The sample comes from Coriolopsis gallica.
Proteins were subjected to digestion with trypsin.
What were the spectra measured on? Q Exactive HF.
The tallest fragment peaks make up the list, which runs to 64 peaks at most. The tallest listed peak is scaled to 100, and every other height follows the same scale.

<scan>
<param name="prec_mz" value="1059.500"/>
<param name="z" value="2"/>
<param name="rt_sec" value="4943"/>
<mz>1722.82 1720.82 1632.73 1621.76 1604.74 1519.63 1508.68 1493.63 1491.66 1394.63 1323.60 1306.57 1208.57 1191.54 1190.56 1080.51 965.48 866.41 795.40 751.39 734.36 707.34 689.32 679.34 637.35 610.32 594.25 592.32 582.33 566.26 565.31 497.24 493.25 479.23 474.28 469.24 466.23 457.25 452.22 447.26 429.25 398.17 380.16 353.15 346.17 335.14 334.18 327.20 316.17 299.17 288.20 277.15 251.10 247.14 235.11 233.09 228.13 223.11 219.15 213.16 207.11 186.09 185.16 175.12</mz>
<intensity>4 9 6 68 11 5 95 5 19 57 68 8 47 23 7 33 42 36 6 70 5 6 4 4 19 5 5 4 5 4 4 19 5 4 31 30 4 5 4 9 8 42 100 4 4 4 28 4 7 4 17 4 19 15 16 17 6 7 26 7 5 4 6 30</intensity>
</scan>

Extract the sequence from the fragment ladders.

The neutral mass is 2116.985 Da for the 2+ precursor at m/z 1059.500.

y series read C-terminus first; origin at water plus a proton (19.018):
y1 175.12: +156.10 = R
y2 288.20: +113.08 = L/I
y3 474.28: +186.08 = W
y4 637.35: +163.07 = Y
y5 751.39: +114.04 = N
y6 866.41: +115.02 = D
y7 965.48: +99.07 = V
y8 1080.51: +115.03 = D
y9 1208.57: +128.06 = Q
y10 1323.60: +115.03 = D
y11 1394.63: +71.03 = A
y12 1508.68: +114.05 = N
y13 1621.76: +113.08 = L/I
y14 1720.82: +99.06 = V
MH+ - last y ion: 397.17 = a gap of unknown composition

The b series is read from the N-terminus and starts from a proton (1.007):
b2 251.10: +250.09 = maybe C + F, or S + Y; order not shown
b3 398.17: +147.07 = F
b4 497.24: +99.07 = V
b5 610.32: +113.08 = L/I
b7 795.40: +185.08 = maybe A + N, or G + Q; order not shown

Reading, N- to C-terminus: [250.09]FVLNADQDVDNYWLR (unresolved stretches are given as masses). Any L could be I.

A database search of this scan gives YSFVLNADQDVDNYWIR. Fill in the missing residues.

YS weighs 250.095, for the gap of 250.09.
Its calculated mass is 2116.985 Da, and the precursor gives 2116.985.

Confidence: 99%
Annotated peaks: 175.12 y1, 288.20 y2, 474.28 y3, 637.35 y4, 751.39 y5, 866.41 y6, 965.48 y7, 1080.51 y8, 1208.57 y9, 1323.60 y10, 1394.63 y11, 1508.68 y12, 1621.76 y13, 1720.82 y14, 251.10 b2, 398.17 b3, 497.24 b4, 610.32 b5, 795.40 b7, 457.25 y3-17, 734.36 y5-17, 1190.56 y9-18, 1191.54 y9-17, 1306.57 y10-17, 1491.66 y12-17, 1604.74 y13-17, 233.09 b2-18, 380.16 b3-18, 479.23 b4-18, 592.32 b5-18, 707.34 b6-17, 223.11 a2, 469.24 a4, 582.33 a5, 185.16 internal VL-28, 186.09 internal NA, 207.11 internal SF-28, 213.16 internal VL, 219.15 internal FV-28, 228.13 internal LN, 235.11 internal SF, 247.14 internal FV, 299.17 internal LNA, 316.17 internal SFV-18, 327.20 internal VLN, 334.18 internal SFV, 447.26 internal SFVL